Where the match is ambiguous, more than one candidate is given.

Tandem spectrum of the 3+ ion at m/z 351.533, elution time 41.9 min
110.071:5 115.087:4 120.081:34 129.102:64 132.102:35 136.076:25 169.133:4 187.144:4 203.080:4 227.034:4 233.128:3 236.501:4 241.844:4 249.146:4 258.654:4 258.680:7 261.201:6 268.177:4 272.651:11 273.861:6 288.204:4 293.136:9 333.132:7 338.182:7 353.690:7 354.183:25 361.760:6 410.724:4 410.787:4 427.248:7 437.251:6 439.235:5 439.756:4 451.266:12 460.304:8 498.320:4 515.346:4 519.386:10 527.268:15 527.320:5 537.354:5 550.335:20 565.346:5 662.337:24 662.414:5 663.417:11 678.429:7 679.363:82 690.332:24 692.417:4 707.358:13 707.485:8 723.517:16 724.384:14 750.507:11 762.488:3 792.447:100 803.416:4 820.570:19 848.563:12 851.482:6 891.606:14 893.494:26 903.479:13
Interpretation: SRRSGYITI
Est. probability: 99%
Modified residues: none; Intensity explained: 30%; Bonds covered: 4 of 8; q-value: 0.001; From protein: BTB/POZ domain-containing protein KCTD12 (KCTD12, Q96CX2); Protein positions: 204-212; Protein's organism: Homo sapiens; Observed mass: 1051.577 Da
Peaks accounted for: y1 (132.10); imm. Y (136.08); b5(2+) (272.65); b6(2+) (354.18); b7(2+) (410.72); b5-NH3 (527.27); a6 (679.36); b6-NH3 (690.33); b6 (707.36); b7-NH3 (803.42); b8-H2O (903.48)

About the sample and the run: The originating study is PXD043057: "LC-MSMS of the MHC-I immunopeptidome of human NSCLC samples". Sample from Homo sapiens. Sample conditions: material: lung tumor tissue; clinical group: non-small cell lung carcinoma; extract: MHC class I immunoprecipitation (W6/32), eluted peptides. The samples were not digested with a protease. Note that the instrument was orbitrap.